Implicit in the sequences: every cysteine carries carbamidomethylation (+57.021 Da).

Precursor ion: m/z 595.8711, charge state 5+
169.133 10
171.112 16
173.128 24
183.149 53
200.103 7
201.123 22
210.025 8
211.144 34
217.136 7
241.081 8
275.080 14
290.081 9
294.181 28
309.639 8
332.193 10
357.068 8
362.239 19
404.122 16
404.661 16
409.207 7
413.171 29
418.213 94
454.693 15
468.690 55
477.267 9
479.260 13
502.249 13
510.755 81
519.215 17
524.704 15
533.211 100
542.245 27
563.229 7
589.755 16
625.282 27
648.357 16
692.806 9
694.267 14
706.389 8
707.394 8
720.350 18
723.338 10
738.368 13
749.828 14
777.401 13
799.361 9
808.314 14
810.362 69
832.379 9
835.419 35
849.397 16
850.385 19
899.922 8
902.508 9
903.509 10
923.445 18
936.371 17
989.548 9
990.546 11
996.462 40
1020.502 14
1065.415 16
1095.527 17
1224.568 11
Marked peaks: y3 +SKK 362.239; y4 +N[Deamidated] 477.267; y6 +NE 720.350; y7 +E 849.397; y8 +F 996.462; y9 +V 1095.527; y10 +E 1224.568; y11^2+ +C 692.806; y12^2+ +N 749.828; y13^2+ +V 799.361; y18^3+ 723.338; b6 563.229; b7 +M 694.267; b9 +GG 808.314; b9^2+ 404.661; b10 +Q 936.371; b10^2+ 468.690; b11 +E 1065.415; b11^2+ 533.211; b12^2+ +I 589.755; b11-NH3^2+ 524.704; int(NCE) 404.122
Rank 1: GSHSHGMGGQEIVTVNCEVFENEN[Deamidated]SKK
Probability correct: 95%
Competing matches: -
Modifications: deamidation on N24
Molecular formula: C122H191N37O46S2
Monoisotopic mass: 2974.3185 Da
Error: +0.2 ppm
Matched intensity: 35%
Protein: Fetuin B (fetub, A0A1S3KK24)

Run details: This one is from Salmo salar. Sample details: material: blood plasma. Digestion was done with trypsin. Measured on Q Exactive.